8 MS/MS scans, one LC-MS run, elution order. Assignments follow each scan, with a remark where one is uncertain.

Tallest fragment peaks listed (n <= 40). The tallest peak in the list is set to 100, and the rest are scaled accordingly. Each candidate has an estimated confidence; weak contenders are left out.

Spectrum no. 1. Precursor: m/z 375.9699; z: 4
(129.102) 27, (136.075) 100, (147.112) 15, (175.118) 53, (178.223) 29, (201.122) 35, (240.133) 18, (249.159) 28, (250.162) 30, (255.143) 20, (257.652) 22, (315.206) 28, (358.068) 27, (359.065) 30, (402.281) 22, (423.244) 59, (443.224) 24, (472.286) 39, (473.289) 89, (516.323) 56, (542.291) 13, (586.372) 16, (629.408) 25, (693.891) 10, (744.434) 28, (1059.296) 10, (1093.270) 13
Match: AQKDVLTDLNKVR with an M+1 precursor (99%)
Formula: C64H114N20O21; Theoretical neutral mass: 1498.8467 Da; Protein: Elongation factor G (fusA, A4ZHU4)
Annotation:
- 423.244: y7²⁺
- 516.323: y4
- 175.118: y1
- 744.434: y6
- 315.206: y5²⁺
- 629.408: y5
- 443.224: b4
- 402.281: y3
- 542.291: b5

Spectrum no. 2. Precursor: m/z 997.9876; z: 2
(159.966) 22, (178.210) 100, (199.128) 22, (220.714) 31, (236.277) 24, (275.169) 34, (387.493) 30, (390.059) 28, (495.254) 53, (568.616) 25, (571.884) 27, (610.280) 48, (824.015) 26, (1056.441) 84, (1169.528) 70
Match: AQTGVQQILTDETN[Deamidated]GYGAK (90%)
Formula: C84H135N23O33; Theoretical neutral mass: 1993.9593 Da; Mass error: +0.7 ppm
Annotation:
- 1056.441: y10
- 1169.528: y11
- 495.254: y5
- 610.280: y6
- 275.169: y3

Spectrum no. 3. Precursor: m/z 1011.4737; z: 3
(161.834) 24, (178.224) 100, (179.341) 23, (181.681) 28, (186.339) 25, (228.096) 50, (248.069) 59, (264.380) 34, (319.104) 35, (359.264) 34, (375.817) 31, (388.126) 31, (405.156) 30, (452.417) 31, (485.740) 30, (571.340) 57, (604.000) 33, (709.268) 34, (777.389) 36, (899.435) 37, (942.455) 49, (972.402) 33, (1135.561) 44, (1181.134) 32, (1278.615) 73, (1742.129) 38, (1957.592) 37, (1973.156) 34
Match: SC[Carbamidomethyl]ASAGTQC[Carbamidomethyl]LISGWGNTKSSGTSYPDVLK (90%)
Formula: C127H202N36O46S2; Theoretical neutral mass: 3031.4015 Da; Mass error: -0.7 ppm; Protein: Serine protease 1 (PRSS1, P00760)
Annotation:
- 1278.615: y24²⁺
- 248.069: b2
- 571.340: y5
- 942.455: y18²⁺
- 1135.561: y21²⁺
- 777.389: y15²⁺
- 319.104: b3
- 359.264: y3
- 388.126: b4-H2O

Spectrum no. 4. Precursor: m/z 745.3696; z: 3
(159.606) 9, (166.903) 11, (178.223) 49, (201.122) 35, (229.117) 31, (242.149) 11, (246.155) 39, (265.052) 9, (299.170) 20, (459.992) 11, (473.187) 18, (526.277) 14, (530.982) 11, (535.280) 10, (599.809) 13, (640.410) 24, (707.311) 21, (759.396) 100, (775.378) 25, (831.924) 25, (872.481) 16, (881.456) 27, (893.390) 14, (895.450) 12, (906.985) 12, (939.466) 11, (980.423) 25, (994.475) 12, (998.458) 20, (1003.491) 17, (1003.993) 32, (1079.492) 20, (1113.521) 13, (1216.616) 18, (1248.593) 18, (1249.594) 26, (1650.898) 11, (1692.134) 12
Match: VEEDVLTSIHIEEHEIDAR (90%)
Formula: C95H152N26O36; Theoretical neutral mass: 2233.0863 Da; Mass error: +0.3 ppm; Protein: DNA-directed RNA polymerase subunit beta (rpoB, P60281)
Annotation:
- 246.155: y2
- 201.122: a2
- 1003.993: y17²⁺ 13C
- 229.117: b2
- 881.456: y15²⁺
- 1249.594: y10 13C
- 831.924: y14²⁺
- 775.378: y13²⁺
- 998.458: y8
- 473.187: b4
- 1248.593: y10
- 1003.491: y17²⁺

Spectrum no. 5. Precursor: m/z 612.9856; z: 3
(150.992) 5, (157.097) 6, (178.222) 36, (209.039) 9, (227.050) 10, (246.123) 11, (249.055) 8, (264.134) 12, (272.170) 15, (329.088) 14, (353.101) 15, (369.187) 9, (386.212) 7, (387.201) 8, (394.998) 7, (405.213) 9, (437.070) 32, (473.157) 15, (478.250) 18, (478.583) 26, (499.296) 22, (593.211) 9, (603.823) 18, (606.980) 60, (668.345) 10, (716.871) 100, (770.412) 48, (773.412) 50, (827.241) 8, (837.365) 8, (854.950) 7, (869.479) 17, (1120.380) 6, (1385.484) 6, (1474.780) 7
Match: QYLPETTIVGVDINPR with a sodium ion in place of a proton (+21.982 Da); the site is not settled (90%)
Annotation:
- 716.871: y13²⁺
- 606.980: p-H2O³⁺
- 773.412: y14²⁺
- 770.412: y7
- 478.583: y13³⁺ 13C
- 499.296: y4
- 478.250: y13³⁺
- 869.479: y8
- 272.170: y2
- 264.134: a2
- 668.345: y12²⁺
- 405.213: b3
- 369.187: y3-NH3
- 387.201: b3-H2O
- 837.365: b7-H2O
- 854.950: y15²⁺
- 386.212: y3
- 157.097: int. VG

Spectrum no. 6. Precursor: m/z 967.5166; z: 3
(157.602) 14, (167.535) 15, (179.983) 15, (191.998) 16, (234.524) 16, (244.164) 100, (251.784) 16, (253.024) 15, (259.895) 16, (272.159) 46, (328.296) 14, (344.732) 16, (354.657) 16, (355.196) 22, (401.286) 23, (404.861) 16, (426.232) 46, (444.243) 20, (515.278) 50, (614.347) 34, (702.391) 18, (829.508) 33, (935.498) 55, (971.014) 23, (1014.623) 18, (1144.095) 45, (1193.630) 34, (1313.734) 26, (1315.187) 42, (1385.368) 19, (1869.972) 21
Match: [Carbamidomethyl]-TLTAAVAQFAPSEDKAANLDTIVDLLR (35%)
Annotation:
- 244.164: a2
- 935.498: y17²⁺
- 515.278: b5
- 426.232: b4-H2O
- 272.159: b2
- 1144.095: y21²⁺
- 1315.187: y25²⁺
- 1193.630: y22²⁺
- 614.347: b6
- 829.508: y7
- 1313.734: y12
- 401.286: y3
- 971.014: y18²⁺
- 355.196: b3-H2O
- 1869.972: y17
- 444.243: b4

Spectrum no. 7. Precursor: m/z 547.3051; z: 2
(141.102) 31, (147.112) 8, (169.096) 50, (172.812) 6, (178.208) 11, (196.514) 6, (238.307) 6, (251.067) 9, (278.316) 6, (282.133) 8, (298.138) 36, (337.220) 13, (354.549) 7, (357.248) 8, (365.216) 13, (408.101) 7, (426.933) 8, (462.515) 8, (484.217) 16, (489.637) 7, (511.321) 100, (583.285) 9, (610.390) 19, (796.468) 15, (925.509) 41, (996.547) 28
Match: PAEWVPGPLK (99%)
Formula: C53H80N12O13; Theoretical neutral mass: 1092.5968 Da; Mass error: -1.0 ppm; Protein: Nitrilase/cyanide hydratase and apolipoprotein N-acyltransferase (MSMEG_3347, A0QXL6)
Annotation:
- 511.321: y5
- 169.096: b2
- 925.509: y8
- 298.138: b3
- 141.102: a2
- 996.547: y9
- 610.390: y6
- 484.217: b4
- 796.468: y7
- 365.216: int. PGPL
- 583.285: b5
- 357.248: y3
- 147.112: y1

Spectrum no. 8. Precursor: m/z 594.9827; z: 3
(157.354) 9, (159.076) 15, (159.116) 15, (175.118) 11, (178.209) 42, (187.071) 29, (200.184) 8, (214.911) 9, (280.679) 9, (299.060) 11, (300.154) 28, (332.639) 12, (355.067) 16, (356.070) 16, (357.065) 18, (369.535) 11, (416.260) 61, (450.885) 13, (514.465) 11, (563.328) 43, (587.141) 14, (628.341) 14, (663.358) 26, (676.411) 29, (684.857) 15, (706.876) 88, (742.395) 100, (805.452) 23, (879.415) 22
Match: unidentified

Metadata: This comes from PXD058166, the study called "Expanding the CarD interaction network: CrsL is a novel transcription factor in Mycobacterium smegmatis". Origin (species): Mycolicibacterium smegmatis. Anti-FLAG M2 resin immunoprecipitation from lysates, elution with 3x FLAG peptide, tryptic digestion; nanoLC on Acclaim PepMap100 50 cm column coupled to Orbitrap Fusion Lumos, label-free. The sample: material: cells; genotype: CarD-FLAG; treatment: anhydrotetracycline induction; dose: 1 ng/mL anhydrotetracycline; time: stationary phase (24 h); medium: Middlebrook 7H9 with 0.2% glycerol and 0.05% Tween 80; extract: anti-FLAG immunoprecipitation eluate. Proteins were digested with trypsin. Run on Orbitrap Fusion Lumos, fragmented with HCD.